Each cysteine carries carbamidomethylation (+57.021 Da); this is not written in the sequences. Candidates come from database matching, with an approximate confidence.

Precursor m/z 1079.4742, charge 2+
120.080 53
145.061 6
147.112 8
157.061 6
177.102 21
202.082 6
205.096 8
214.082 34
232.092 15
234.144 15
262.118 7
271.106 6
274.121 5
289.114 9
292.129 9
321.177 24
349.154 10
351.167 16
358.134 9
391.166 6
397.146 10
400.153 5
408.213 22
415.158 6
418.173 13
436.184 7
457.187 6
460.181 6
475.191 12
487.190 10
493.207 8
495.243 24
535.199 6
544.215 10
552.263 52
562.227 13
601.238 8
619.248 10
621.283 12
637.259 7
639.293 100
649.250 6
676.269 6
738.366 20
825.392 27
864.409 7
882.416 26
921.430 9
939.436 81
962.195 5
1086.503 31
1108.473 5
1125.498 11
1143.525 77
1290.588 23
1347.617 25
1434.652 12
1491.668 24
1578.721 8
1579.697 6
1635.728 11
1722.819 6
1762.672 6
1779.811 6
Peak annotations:
y1 147.112
y2 234.144
y3 321.177
y4 408.213
y5 495.243
y6 552.263
y7 639.293
y8 738.366
y9 825.392
y10 882.416
y11 939.436
y12 1086.503
y13 1143.525
y14 1290.588
y15 1347.617
y16 1434.652
y17 1491.668
y18 1578.721
y19 1635.728
b3 232.092
b5 436.184
y7-H2O 621.283
y10-H2O 864.409
y11-H2O 921.430
y13-H2O 1125.498
b2-H2O 157.061
b3-H2O 214.082
b5-H2O 418.173
b7-H2O 562.227
b8-H2O 649.250
SG internal 145.061
GF-CO internal 177.102
GSG internal 202.082
GF internal 205.096
GFG internal 262.118
GSGS internal 289.114
SGF internal 292.129
imm F 120.080
Assignment: SSGFGSGSGSGFGFGGSVSGSSSSK (fairly high, 90%)
Elemental formula: C89H132N26O37
Share of listed intensity explained: 81%
Protein match: Keratin, type II cytoskeletal 4 (KRT4, P19013)
Location: 485-509
Species: Homo sapiens
Order not fixed by the main ion series: S1-G3, F4-G5

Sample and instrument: Source species: Homo sapiens. The fragments were produced by HCD.